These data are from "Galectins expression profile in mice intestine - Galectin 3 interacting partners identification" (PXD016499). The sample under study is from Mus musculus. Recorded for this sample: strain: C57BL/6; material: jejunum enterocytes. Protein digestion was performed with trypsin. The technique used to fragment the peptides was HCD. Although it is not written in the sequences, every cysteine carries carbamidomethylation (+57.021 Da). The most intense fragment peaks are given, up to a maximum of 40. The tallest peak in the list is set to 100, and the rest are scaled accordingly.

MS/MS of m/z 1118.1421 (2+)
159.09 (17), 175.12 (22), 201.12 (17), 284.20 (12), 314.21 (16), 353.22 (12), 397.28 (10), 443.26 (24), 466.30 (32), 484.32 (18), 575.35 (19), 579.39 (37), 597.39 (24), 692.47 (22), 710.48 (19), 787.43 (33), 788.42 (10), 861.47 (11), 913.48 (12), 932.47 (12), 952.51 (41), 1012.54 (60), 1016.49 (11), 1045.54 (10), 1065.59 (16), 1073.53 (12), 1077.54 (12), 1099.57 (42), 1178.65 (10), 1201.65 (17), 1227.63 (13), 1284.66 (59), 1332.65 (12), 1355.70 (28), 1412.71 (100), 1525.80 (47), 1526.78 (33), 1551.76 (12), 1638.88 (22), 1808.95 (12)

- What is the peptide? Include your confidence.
  SILLGLLLGAGQSPQPDSSLIR
ID confidence: high
Other possibilities: nothing close

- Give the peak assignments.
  {"y1+": 175.12, "y5+": 575.35, "y7+": 787.43, "y9+": 1012.54, "y10+": 1099.57, "y11+": 1227.63, "y12+": 1284.66, "y13+": 1355.70, "y14+": 1412.71, "y15+": 1525.80, "y16+": 1638.88, "b2+": 201.12, "b3+": 314.21, "b5+": 484.32, "b6+": 597.39, "b7+": 710.48, "b5-H2O+": 466.30, "b6-H2O+": 579.39, "b7-H2O+": 692.47, "internal-LLG": 284.20, "internal-ILLG": 397.28}

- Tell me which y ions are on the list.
  y1, y5, y7, y9, y10, y11, y12, y13, y14, y15 and y16.

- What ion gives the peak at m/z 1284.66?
  The ion y12+ accounts for m/z 1284.66: the last 12 residues (GQSPQPDSSLIR), charge 1+.

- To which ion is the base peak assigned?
  The peak at m/z 1412.71 belongs to y14+, i.e. the last 14 residues (GAGQSPQPDSSLIR), charge 1+.

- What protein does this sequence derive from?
  Protoporphyrinogen oxidase (Ppox, P51175), residues 196 to 217.